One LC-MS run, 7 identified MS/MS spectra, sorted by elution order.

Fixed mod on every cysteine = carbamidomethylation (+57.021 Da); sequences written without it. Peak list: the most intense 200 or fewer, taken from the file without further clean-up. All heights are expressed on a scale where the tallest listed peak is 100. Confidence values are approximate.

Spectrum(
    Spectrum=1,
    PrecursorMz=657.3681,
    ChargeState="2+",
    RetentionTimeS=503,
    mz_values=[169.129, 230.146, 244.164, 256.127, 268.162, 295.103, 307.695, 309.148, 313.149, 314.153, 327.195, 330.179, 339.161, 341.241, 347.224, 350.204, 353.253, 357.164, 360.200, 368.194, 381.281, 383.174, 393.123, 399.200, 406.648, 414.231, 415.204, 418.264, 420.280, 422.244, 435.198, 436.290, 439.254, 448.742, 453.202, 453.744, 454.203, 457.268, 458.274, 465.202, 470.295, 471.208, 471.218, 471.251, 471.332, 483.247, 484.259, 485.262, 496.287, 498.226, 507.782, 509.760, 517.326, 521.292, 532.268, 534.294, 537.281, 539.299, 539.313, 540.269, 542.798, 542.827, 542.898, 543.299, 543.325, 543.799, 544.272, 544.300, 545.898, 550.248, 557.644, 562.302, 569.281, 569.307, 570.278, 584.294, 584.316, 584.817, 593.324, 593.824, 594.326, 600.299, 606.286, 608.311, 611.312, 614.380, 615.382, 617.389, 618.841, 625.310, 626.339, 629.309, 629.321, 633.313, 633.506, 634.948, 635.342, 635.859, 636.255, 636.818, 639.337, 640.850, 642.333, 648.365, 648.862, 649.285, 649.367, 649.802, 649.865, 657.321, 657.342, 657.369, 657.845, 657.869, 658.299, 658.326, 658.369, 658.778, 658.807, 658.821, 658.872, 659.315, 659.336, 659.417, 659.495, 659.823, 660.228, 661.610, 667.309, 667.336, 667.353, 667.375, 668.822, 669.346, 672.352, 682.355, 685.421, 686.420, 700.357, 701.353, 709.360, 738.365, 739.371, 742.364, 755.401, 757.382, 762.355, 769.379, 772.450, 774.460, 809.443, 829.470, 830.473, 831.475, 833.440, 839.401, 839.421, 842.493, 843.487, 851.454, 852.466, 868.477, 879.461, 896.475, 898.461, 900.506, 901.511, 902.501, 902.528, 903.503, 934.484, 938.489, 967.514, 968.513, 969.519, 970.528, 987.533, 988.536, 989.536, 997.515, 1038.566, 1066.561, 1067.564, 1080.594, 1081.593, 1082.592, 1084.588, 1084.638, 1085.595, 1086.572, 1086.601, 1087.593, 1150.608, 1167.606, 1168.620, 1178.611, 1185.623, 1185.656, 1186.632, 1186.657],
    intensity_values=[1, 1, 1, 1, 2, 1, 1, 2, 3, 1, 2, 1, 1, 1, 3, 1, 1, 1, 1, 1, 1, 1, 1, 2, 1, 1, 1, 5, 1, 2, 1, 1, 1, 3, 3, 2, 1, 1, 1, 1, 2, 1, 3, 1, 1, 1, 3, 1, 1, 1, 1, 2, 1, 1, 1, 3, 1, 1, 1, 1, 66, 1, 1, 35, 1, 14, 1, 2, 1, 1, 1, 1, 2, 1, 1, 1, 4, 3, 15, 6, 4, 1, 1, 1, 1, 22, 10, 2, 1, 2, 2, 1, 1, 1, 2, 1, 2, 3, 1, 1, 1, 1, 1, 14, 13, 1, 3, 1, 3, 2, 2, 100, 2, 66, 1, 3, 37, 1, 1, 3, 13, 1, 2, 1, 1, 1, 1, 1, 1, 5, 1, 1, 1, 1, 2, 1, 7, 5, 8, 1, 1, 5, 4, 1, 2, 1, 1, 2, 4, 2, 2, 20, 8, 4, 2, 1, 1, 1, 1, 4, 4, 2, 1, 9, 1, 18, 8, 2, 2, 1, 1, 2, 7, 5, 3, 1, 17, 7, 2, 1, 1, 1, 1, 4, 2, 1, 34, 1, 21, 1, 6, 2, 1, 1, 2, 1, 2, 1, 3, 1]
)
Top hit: KTPSAGSAPVALSK - confident, 99%
Calculated monoisotopic mass: 1312.7351 Da; Mass error: -10.2 ppm; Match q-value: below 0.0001; Residues whose order the peaks leave open: none
Peak assignments: 230.146 [b2]; 256.127 [internal PSA]; 268.162 [internal APV]; 313.149 [internal PSAG]; 314.153 [internal PSAG M+1]; 327.195 [b3]; 347.224 [y3]; 414.231 [b4]; 418.264 [y4]; 448.742 [b10++]; 471.218 [internal PSAGSA]; 484.259 [b11++]; 517.326 [y5]; 542.798 [y12++]; 543.299 [y12++ M+1]; 543.799 [y12++ M+2]; 544.300 [y12++ M+3]; 584.316 [b13++]; 584.817 [b13++ M+1]; 593.324 [y13++]; 593.824 [y13++ M+1]; 594.326 [y13++ M+2]; 611.312 [b7-H2O]; 614.380 [y6]; 615.382 [y6 M+1]; 629.321 [b7]; 648.365 [parent-H2O++]; 648.862 [parent-H2O++ M+1]; 649.367 [parent-H2O++ M+2]; 649.865 [parent-H2O++ M+3]; 657.369 [parent++]; 657.869 [parent++ M+1]; 658.369 [parent++ M+2]; 685.421 [y7]; 686.420 [y7 M+1]; 700.357 [b8]; 772.450 [y8]; 829.470 [y9]; 830.473 [y9 M+1]; 831.475 [y9 M+2]; 868.477 [a10]; 896.475 [b10]; 900.506 [y10]; 901.511 [y10 M+1]; 967.514 [b11]; 968.513 [b11 M+1]; 969.519 [b11 M+2]; 970.528 [b11 M+3]; 987.533 [y11]; 988.536 [y11 M+1]; 989.536 [y11 M+2]; 1067.564 [y12-NH3]; 1080.594 [b12]; 1081.593 [b12 M+1]; 1082.592 [b12 M+2]; 1084.588 [y12]; 1085.595 [y12 M+1]; 1086.601 [y12 M+2]; 1150.608 [b13-NH3]; 1168.620 [y13-NH3]; 1185.623 [y13]; 1186.632 [y13 M+1]

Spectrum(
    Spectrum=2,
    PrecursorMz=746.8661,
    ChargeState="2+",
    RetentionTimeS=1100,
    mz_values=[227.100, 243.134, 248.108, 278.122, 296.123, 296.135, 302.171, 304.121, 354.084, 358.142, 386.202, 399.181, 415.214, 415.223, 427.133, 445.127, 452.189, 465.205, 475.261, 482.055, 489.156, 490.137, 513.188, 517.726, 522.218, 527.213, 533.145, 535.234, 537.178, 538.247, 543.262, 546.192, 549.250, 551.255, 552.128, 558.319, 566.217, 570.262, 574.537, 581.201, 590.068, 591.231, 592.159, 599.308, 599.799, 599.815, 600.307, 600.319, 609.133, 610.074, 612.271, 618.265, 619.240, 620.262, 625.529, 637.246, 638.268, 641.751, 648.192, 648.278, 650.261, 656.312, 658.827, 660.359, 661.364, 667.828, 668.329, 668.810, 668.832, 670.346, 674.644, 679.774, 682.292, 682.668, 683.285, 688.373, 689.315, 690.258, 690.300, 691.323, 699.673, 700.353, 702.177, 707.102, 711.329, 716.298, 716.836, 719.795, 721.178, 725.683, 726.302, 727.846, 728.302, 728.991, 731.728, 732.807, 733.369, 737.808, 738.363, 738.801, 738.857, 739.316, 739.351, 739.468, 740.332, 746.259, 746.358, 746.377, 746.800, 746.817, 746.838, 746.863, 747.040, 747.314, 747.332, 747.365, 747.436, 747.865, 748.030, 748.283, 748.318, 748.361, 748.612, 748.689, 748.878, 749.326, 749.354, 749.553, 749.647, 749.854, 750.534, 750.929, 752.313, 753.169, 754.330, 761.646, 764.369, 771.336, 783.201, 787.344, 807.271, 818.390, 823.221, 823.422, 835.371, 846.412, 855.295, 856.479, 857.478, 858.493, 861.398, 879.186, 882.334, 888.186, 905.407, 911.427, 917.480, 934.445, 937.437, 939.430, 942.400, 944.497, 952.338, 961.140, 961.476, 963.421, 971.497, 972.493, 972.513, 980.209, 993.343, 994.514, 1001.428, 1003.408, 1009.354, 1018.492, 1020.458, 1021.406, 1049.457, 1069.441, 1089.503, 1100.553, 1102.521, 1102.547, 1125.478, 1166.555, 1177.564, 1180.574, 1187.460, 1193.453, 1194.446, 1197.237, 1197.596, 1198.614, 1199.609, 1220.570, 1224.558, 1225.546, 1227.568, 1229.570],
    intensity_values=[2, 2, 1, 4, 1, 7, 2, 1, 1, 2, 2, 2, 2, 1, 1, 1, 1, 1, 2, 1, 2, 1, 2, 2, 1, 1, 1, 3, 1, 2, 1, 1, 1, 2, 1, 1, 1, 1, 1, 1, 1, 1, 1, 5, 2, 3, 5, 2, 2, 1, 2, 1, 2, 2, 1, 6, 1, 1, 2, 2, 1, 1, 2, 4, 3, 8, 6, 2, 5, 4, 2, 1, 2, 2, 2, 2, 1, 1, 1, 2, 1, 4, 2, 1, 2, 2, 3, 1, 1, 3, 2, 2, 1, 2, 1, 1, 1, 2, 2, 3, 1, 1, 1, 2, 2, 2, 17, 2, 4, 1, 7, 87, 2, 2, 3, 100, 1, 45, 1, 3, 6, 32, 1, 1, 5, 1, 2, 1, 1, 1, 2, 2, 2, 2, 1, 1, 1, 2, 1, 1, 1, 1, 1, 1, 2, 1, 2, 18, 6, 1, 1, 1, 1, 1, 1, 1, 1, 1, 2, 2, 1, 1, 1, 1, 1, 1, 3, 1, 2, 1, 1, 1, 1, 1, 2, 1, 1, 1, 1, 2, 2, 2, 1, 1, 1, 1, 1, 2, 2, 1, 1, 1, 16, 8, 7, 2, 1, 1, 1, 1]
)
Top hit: ASHPEDPVSVVEAR - probable, 90%
Calculated monoisotopic mass: 1491.7318 Da; Mass error: -9.5 ppm; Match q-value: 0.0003; Residues whose order the peaks leave open: A1-S2, P7-V8, S9-R14
Peak assignments: 278.122 [b3-H2O]; 296.135 [b3]; 399.181 [internal DPVS]; 415.214 [internal SVVE]; 522.218 [b5]; 538.247 [internal PEDPV]; 599.308 [y11++]; 599.815 [y11++ M+1]; 600.319 [y11++ M+2]; 619.240 [b6-H2O]; 637.246 [b6]; 658.827 [y12-H2O++]; 660.359 [y6]; 661.364 [y6 M+1]; 667.828 [y12++]; 668.329 [y12++ M+1]; 668.832 [y12++ M+2]; 716.298 [b7-H2O]; 738.363 [parent-NH3++]; 746.863 [parent++]; 856.479 [y8]; 857.478 [y8 M+1]; 971.497 [y9]; 972.493 [y9 M+1]; 1100.553 [y10]; 1180.574 [y11-NH3]; 1197.596 [y11]; 1229.570 [b12-H2O]

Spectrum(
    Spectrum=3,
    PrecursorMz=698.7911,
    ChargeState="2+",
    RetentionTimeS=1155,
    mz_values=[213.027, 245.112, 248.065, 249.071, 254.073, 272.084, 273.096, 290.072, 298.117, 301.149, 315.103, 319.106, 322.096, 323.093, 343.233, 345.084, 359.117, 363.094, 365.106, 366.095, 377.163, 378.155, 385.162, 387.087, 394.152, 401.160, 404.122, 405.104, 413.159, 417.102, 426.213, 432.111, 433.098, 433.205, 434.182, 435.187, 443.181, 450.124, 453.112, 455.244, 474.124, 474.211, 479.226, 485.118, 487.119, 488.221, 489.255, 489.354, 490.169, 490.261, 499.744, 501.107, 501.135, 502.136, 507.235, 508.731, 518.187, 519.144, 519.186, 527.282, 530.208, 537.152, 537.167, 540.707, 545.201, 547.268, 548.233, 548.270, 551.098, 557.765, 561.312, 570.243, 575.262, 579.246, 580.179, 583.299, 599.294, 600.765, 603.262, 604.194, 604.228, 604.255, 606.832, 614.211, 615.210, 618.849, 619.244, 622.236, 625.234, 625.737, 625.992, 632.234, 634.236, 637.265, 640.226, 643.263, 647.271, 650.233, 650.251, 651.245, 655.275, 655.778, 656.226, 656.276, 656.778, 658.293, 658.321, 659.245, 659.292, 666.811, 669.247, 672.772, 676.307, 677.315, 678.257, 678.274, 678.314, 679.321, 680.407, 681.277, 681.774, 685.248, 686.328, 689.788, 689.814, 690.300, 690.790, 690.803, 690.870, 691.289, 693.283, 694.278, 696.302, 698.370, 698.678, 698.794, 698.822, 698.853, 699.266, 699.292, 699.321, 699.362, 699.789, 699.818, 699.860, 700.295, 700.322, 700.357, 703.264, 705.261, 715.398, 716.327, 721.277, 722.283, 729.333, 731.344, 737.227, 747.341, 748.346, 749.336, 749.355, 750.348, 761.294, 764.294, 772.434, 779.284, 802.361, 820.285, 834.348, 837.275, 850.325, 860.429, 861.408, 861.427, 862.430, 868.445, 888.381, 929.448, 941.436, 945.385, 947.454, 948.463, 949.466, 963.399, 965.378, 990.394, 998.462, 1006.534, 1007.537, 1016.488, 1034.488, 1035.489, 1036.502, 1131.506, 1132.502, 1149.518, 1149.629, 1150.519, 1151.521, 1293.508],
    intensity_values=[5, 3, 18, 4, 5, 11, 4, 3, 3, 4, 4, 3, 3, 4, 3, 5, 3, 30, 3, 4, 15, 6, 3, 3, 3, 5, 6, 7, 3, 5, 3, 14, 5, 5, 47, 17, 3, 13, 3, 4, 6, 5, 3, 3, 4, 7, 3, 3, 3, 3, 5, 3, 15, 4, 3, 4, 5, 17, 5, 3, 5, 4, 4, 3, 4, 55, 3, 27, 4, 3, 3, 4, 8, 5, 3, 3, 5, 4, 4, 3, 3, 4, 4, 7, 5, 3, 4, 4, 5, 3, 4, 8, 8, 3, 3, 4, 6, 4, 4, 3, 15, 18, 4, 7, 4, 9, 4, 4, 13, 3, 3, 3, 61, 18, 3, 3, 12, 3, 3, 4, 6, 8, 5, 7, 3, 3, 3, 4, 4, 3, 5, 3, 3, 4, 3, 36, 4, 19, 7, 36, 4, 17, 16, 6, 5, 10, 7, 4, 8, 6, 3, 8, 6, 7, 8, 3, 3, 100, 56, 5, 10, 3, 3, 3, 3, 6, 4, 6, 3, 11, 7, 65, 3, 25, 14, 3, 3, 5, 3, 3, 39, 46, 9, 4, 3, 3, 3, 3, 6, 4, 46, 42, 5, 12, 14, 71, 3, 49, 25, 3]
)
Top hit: SCDSSLAELGDDK - confident, 99%
Calculated monoisotopic mass: 1395.5824 Da; Mass error: -10.5 ppm; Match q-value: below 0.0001; Residues whose order the peaks leave open: D11-K13
Peak assignments: 245.112 [y2-NH3]; 248.065 [b2]; 249.071 [b2 M+1]; 345.084 [b3-H2O]; 363.094 [b3]; 377.163 [y3]; 401.160 [internal LGDD]; 432.111 [b4-H2O]; 434.182 [y4]; 435.187 [y4 M+1]; 450.124 [b4]; 519.144 [b5-H2O]; 537.152 [b5]; 547.268 [y5]; 548.270 [y5 M+1]; 575.262 [y11++]; 632.234 [b6-H2O]; 650.233 [b6]; 655.275 [y12++]; 655.778 [y12++ M+1]; 656.276 [y12++ M+2]; 656.778 [y12++ M+3]; 658.293 [y6-H2O]; 676.307 [y6]; 677.315 [y6 M+1]; 678.314 [y6 M+2]; 679.321 [y6 M+3]; 689.788 [parent-H2O++]; 693.283 [a7]; 698.794 [parent++]; 703.264 [b7-H2O]; 721.277 [b7]; 729.333 [y7-H2O]; 747.341 [y7]; 748.346 [y7 M+1]; 749.355 [y7 M+2]; 850.325 [b8]; 860.429 [y8]; 861.427 [y8 M+1]; 862.430 [y8 M+2]; 929.448 [y9-H2O]; 945.385 [b9-H2O]; 947.454 [y9]; 948.463 [y9 M+1]; 949.466 [y9 M+2]; 963.399 [b9]; 1016.488 [y10-H2O]; 1034.488 [y10]; 1035.489 [y10 M+1]; 1131.506 [y11-H2O]; 1132.502 [y11-NH3]; 1149.518 [y11]; 1150.519 [y11 M+1]; 1151.521 [y11 M+2]

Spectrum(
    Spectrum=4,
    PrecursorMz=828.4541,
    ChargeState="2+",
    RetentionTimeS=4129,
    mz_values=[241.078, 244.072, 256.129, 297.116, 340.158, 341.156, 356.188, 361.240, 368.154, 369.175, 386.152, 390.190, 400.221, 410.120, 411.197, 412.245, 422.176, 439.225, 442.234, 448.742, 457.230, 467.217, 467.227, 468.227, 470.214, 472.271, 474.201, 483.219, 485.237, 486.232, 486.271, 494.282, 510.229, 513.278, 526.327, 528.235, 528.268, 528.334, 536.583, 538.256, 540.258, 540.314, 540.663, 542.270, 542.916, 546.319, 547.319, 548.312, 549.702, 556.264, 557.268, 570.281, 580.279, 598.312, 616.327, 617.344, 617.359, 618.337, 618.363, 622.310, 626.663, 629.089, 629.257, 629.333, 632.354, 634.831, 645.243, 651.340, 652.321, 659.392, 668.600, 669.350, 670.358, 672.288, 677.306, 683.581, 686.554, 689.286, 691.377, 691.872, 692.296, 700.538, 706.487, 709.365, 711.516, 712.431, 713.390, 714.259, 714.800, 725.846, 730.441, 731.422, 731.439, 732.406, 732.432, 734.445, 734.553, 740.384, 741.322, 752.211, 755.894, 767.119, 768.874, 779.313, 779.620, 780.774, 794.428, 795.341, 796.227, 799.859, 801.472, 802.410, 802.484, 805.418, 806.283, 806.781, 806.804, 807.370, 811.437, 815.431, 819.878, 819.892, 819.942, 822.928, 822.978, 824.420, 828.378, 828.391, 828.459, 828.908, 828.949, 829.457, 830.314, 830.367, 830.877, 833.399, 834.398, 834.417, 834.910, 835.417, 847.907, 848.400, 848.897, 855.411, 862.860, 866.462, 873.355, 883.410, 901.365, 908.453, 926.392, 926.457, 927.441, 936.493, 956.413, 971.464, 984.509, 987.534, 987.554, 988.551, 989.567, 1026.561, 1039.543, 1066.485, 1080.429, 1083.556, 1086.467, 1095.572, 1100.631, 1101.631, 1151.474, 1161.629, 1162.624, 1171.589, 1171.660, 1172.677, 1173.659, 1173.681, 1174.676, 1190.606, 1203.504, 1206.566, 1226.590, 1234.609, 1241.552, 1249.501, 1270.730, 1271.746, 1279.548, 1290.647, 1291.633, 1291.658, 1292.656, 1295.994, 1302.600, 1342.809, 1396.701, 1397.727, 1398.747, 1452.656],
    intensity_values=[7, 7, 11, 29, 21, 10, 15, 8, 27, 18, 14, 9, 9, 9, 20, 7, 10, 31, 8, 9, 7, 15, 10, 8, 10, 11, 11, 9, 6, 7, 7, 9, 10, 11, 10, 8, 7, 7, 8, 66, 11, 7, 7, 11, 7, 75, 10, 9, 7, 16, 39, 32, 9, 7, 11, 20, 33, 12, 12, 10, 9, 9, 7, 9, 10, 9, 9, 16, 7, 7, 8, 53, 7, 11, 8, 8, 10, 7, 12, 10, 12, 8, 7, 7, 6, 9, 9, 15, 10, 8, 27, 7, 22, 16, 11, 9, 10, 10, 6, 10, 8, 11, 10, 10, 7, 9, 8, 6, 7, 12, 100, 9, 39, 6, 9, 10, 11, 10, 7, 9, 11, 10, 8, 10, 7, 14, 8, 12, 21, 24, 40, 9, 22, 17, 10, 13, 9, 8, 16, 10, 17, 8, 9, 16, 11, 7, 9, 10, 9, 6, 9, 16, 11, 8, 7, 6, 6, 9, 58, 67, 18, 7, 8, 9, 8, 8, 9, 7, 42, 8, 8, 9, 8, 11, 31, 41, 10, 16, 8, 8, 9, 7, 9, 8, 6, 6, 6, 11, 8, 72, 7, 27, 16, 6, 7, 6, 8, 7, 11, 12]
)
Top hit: EQGAVALWALAGQTLK - probable, 90%
Calculated monoisotopic mass: 1654.9043 Da; Mass error: -6.4 ppm; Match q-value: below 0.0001; Residues whose order the peaks leave open: E1-A4, G12-Q13, L15-K16
Peak assignments: 241.078 [b2-NH3]; 297.116 [b3-H2O]; 356.188 [internal QGAV]; 361.240 [y3]; 368.154 [b4-H2O]; 467.227 [b5-H2O]; 472.271 [y4-NH3]; 485.237 [b5]; 494.282 [y9++]; 528.268 [a6]; 538.256 [b6-H2O]; 546.319 [y5]; 547.319 [y5 M+1]; 556.264 [b6]; 617.359 [y6]; 618.363 [y6 M+1]; 651.340 [b7-H2O]; 652.321 [b7-NH3]; 669.350 [b7]; 670.358 [b7 M+1]; 691.377 [y14-NH3++]; 712.431 [y7-H2O]; 730.441 [y7]; 731.439 [y7 M+1]; 801.472 [y8]; 819.942 [parent-NH3++]; 855.411 [b8]; 908.453 [b9-H2O]; 926.457 [b9]; 987.554 [y9]; 988.551 [y9 M+1]; 1039.543 [b10]; 1100.631 [y10]; 1101.631 [y10 M+1]; 1171.660 [y11]; 1270.730 [y12]; 1396.701 [b14]

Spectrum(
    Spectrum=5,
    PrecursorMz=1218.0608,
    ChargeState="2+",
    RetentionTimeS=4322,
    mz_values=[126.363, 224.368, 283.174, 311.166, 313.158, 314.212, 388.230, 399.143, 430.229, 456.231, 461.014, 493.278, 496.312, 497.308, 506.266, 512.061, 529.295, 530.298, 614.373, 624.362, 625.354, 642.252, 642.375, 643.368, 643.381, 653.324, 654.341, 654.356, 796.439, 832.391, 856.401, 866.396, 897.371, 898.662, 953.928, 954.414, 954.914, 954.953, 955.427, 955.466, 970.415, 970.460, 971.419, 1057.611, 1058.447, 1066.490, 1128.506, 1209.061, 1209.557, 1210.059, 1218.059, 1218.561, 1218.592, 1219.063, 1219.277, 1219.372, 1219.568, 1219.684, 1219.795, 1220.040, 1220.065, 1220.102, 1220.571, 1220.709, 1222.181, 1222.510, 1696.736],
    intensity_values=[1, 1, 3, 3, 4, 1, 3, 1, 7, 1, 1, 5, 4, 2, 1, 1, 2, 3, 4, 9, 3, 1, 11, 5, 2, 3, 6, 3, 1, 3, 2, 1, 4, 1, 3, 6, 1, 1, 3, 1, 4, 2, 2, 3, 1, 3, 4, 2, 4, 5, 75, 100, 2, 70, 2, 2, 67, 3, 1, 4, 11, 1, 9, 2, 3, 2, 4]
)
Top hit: QTVTVLPGGCFFASDDSFAM(ox)IR - probable, 90%
Calculated monoisotopic mass: 2434.1297 Da; Mass error: -9.3 ppm; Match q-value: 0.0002; Residues whose order the peaks leave open: Q1-T4, G9-F12, A13-S14, D15-F18, A19-R22
Peak assignments: 311.166 [b3-H2O]; 430.229 [b4]; 506.266 [y4]; 529.295 [b5]; 624.362 [b6-H2O]; 625.354 [b6-NH3]; 642.375 [b6]; 643.381 [b6 M+1]; 796.439 [b8]; 897.371 [y16++]; 953.928 [y17++]; 970.415 [y8]; 971.419 [y8 M+1]; 1128.506 [y10]; 1209.061 [parent-H2O++]; 1209.557 [parent-NH3++]; 1210.059 [parent-NH3++ M+1]; 1218.059 [parent++]; 1218.561 [parent++ M+1]; 1219.063 [parent++ M+2]; 1219.568 [parent++ M+3]; 1696.736 [y15]

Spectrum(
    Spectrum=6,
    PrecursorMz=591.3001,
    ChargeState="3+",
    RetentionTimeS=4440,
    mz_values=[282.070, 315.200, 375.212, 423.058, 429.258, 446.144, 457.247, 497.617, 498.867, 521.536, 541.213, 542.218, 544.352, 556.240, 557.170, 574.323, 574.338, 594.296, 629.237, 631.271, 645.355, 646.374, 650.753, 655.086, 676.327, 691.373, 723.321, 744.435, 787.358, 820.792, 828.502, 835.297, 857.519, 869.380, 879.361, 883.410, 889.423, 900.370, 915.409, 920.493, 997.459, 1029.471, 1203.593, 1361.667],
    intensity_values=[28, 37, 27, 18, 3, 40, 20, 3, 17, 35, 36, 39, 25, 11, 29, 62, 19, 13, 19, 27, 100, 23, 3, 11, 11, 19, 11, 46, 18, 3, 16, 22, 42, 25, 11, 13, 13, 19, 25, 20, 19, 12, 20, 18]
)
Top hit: SNDEIVQELVASIQAR - probable, 90%
Calculated monoisotopic mass: 1770.9112 Da; Mass error: -18.4 ppm; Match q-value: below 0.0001; Residues whose order the peaks leave open: S1-E4, I5-E8, S12-R16
Peak assignments: 429.258 [y8++]; 446.144 [b4]; 542.218 [b5-NH3]; 574.338 [y5]; 645.355 [y6]; 744.435 [y7]; 857.519 [y8]; 915.409 [b8]

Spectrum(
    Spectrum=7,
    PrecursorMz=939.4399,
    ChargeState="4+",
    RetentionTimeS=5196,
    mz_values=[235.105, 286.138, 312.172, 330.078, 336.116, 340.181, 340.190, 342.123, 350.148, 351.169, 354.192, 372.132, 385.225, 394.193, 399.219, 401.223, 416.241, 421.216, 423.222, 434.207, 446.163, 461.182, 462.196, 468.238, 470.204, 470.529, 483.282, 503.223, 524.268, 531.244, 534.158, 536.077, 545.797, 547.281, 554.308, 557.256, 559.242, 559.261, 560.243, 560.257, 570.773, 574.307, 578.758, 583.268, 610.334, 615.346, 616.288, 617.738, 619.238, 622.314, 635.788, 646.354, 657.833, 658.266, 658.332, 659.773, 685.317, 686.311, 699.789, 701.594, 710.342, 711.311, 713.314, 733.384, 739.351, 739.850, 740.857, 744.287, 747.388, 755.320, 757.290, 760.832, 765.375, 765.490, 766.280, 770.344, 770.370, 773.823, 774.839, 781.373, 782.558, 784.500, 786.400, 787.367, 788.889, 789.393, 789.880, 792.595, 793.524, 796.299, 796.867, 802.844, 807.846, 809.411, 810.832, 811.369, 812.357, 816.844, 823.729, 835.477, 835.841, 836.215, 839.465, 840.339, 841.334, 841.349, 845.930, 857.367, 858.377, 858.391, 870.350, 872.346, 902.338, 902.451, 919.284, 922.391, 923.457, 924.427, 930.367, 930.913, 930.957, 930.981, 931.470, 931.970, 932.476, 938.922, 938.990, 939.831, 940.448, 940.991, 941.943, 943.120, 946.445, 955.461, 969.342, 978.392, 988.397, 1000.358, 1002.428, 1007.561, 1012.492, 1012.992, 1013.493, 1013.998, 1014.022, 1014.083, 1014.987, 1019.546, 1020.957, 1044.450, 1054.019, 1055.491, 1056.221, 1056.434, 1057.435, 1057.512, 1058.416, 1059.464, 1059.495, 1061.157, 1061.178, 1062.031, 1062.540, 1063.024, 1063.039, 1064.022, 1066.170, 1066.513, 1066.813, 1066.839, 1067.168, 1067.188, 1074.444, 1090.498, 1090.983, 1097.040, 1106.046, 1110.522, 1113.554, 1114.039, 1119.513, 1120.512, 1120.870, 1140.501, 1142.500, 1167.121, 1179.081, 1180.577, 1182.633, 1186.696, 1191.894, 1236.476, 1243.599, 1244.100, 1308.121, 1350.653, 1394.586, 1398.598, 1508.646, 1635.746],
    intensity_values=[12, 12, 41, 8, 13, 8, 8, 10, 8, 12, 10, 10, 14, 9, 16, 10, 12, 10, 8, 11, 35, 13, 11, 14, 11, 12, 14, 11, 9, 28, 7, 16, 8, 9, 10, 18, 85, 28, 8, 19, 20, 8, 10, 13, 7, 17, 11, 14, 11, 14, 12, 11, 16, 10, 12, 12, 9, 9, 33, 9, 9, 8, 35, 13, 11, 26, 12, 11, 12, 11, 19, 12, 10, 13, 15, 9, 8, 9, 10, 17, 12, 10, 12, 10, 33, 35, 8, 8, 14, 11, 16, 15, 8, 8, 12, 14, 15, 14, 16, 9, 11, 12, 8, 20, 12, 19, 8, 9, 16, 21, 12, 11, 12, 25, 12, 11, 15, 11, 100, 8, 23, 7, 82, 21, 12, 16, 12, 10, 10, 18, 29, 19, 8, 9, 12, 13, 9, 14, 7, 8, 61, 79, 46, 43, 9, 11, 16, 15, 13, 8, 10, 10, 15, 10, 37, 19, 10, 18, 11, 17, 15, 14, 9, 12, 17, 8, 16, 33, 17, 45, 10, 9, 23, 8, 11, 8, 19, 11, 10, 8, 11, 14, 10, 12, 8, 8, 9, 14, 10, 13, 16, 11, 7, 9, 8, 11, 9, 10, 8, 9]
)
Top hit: ADVLCPGGCPLEEFSVYGNIVYASVSSICGAAVHR - probable, 90%
Calculated monoisotopic mass: 3753.7589 Da; Mass error: -7.6 ppm; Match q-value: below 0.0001; Residues whose order the peaks leave open: A1-V3, P6-G7, P10-L11, F14-S15, N19-I20, S24-V25, S26-I28, G30-V33, H34-R35
Peak assignments: 286.138 [b3]; 312.172 [y2]; 340.181 [internal PLE]; 372.132 [internal CPGG]; 399.219 [b4]; 559.261 [b5]; 610.334 [y6]; 616.288 [internal PLEEF]; 622.314 [y12++]; 657.833 [y13++]; 658.332 [y13++ M+1]; 713.314 [b7]; 739.351 [y14++]; 770.344 [b8]; 770.370 [y7]; 786.400 [y22+++]; 788.889 [y15++]; 789.393 [y15++ M+1]; 902.451 [y17++]; 930.367 [b9]; 930.957 [y18++]; 1012.492 [y19++]; 1012.992 [y19++ M+1]; 1013.493 [y19++ M+2]; 1013.998 [y19++ M+3]; 1057.512 [y10]; 1062.031 [y20++]; 1062.540 [y20++ M+1]; 1063.039 [y20++ M+2]; 1066.170 [y30+++]; 1066.513 [y30+++ M+1]; 1066.839 [y30+++ M+2]; 1067.168 [y30+++ M+3]; 1097.040 [y21-NH3++]; 1119.513 [y31+++]; 1140.501 [b11]; 1179.081 [y22++]; 1243.599 [y12]; 1308.121 [y24++]; 1398.598 [b13]

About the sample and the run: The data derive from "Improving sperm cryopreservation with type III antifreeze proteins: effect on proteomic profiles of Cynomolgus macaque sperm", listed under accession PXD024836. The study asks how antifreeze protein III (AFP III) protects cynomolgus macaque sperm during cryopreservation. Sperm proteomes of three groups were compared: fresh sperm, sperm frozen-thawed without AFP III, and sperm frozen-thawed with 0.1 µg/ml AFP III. Sample details: organism: Macaca fascicularis; material: sperm. Proteins were subjected to digestion with trypsin. Recorded on timsTOF Pro.